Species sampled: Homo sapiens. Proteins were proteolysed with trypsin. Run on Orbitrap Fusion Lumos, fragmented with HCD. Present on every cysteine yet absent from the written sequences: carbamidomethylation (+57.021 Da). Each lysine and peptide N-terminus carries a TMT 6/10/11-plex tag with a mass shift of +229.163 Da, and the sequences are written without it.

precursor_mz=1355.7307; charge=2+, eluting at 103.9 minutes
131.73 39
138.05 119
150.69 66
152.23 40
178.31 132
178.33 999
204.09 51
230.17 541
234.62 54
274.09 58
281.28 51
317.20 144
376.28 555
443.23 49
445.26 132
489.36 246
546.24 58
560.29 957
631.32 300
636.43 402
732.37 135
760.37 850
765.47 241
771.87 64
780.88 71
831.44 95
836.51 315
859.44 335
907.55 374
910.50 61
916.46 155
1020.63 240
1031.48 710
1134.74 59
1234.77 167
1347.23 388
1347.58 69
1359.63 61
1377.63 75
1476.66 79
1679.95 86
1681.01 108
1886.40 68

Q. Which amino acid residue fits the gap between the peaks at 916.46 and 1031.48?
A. A difference of 115.02 is observed; it matches aspartate (D), residue mass 115.03.

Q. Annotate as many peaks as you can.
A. 376.28 -> y1 | 489.36 -> y2 | 636.43 -> y3 | 765.47 -> y4 | 836.51 -> y5 | 907.55 -> y6 | 1020.63 -> y7 | 1234.77 -> y9 | 317.20 -> b1 | 445.26 -> b2 | 560.29 -> b3 | 631.32 -> b4 | 760.37 -> b5 | 859.44 -> b6 | 916.46 -> b7 | 1031.48 -> b8 | 1377.63 -> b12 | 1359.63 -> b12-H2O | 732.37 -> a5 | 831.44 -> a6 | 230.17 -> tag ion

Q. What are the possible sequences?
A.
  SQDAEVGDGTTSVTLLAAEFLK: very high, 99%